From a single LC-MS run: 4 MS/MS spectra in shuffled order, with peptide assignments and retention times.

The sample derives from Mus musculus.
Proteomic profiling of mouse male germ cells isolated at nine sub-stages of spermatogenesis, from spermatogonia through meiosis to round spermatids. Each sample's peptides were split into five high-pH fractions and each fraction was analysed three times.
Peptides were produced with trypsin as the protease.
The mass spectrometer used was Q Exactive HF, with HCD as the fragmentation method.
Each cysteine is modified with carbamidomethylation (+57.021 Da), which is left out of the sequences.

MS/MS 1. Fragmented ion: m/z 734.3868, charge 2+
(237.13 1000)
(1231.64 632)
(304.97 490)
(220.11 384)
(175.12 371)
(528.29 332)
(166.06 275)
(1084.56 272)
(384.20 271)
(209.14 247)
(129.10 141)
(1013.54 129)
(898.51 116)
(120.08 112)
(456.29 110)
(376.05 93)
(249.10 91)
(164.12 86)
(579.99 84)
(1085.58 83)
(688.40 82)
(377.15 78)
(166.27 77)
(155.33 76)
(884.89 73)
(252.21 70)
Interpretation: VHFAN[Deamidated]QSVQPLAR
Conf.: very high, 98%
Runners-up: none found
Assigned peaks: 120.08 [immonium F], 175.12 [y1], 209.14 [a2], 237.13 [b2], 384.20 [b3], 456.29 [y4], 898.51 [y8], 1013.54 [y9], 1084.56 [y10], 1231.64 [y11]
tR = 40.8 min

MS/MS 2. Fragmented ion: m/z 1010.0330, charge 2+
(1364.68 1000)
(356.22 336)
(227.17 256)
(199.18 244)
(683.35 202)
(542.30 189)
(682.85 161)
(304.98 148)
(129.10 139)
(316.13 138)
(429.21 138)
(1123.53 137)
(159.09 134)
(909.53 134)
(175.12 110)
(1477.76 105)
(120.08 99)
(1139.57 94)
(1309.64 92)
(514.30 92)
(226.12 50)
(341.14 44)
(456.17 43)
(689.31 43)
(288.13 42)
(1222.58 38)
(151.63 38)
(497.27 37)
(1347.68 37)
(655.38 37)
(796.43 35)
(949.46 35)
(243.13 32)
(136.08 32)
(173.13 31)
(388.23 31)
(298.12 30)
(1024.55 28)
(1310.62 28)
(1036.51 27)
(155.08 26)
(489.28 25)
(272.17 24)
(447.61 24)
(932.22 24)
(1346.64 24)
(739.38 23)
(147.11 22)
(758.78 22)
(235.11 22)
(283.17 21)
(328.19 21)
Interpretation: LIEWLPQN[Deamidated]DLLGHSNIR
Conf.: very high, 99%
Runners-up: none found
Assigned peaks: 159.09 [immonium W], 175.12 [y1], 199.18 [a2], 226.12 [int. PQ], 227.17 [b2], 243.13 [int. IE], 288.13 [int. EW-CO], 298.12 [int. EW-H2O], 316.13 [int. EW], 341.14 [int. PQN[Deamidated]], 356.22 [b3], 429.21 [int. IEW], 456.17 [int. PQN[Deamidated]D], 489.28 [y4], 514.30 [a4], 542.30 [b4], 655.38 [b5], 682.85 [y12^2], 683.35 [y6], 739.38 [y13^2], 796.43 [y7], 909.53 [y8], 1024.55 [y9], 1139.57 [y10], 1347.68 [y12-NH3], 1364.68 [y12], 1477.76 [y13]
tR = 77.3 min

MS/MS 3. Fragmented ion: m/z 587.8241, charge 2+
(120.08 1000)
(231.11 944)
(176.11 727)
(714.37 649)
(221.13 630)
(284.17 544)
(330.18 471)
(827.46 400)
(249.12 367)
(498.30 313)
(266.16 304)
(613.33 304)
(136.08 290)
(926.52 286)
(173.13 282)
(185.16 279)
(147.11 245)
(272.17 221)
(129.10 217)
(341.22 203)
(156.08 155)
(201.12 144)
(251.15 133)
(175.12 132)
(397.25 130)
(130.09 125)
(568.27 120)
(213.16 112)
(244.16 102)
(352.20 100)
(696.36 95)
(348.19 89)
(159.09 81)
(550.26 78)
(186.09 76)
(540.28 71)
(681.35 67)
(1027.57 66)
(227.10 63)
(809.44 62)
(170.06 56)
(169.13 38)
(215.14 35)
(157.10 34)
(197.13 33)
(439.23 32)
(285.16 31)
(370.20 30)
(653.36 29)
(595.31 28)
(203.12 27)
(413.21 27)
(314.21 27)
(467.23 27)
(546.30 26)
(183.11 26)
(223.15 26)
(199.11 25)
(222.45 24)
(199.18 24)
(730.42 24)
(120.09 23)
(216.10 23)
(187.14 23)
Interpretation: FTVITN[Deamidated]TLHK
Conf.: very high, 99%
Runners-up: none found
Assigned peaks: 120.08 [immonium F], 129.10 [y1-H2O], 130.09 [y1-NH3], 147.11 [y1], 173.13 [int. TV-CO], 183.11 [int. TV-H2O], 185.16 [int. VI-CO], 187.14 [int. IT-CO], 197.13 [int. IT-H2O], 201.12 [int. TV], 213.16 [int. VI], 215.14 [int. IT], 221.13 [a2], 223.15 [int. LH-CO], 231.11 [b2-H2O], 249.12 [b2], 251.15 [int. LH], 266.16 [y2-H2O], 284.17 [y2], 314.21 [int. TVI], 330.18 [b3-H2O], 348.19 [b3], 352.20 [int. TLH], 397.25 [y3], 467.23 [int. N[Deamidated]TLH], 498.30 [y4], 595.31 [y5-H2O], 613.33 [y5], 696.36 [y6-H2O], 714.37 [y6], 809.44 [y7-H2O], 827.46 [y7], 926.52 [y8], 1027.57 [y9]
tR = 41.8 min

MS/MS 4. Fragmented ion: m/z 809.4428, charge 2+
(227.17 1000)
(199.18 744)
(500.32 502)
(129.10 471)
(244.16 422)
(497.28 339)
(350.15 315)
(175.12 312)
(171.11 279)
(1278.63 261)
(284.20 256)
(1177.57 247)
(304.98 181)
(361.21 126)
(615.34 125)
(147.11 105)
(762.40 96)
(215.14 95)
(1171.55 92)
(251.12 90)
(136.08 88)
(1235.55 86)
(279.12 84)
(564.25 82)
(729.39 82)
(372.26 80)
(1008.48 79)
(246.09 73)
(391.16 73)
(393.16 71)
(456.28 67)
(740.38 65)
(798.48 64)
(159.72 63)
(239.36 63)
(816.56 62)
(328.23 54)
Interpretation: LLITGTEQFN[Deamidated]QKPK
Conf.: very high, 99%
Runners-up: none found
Assigned peaks: 129.10 [y1-H2O], 147.11 [y1], 199.18 [a2], 215.14 [int. IT], 227.17 [b2], 244.16 [y2], 372.26 [y3], 500.32 [y4], 615.34 [y5], 762.40 [y6], 1278.63 [y11]
tR = 45.2 min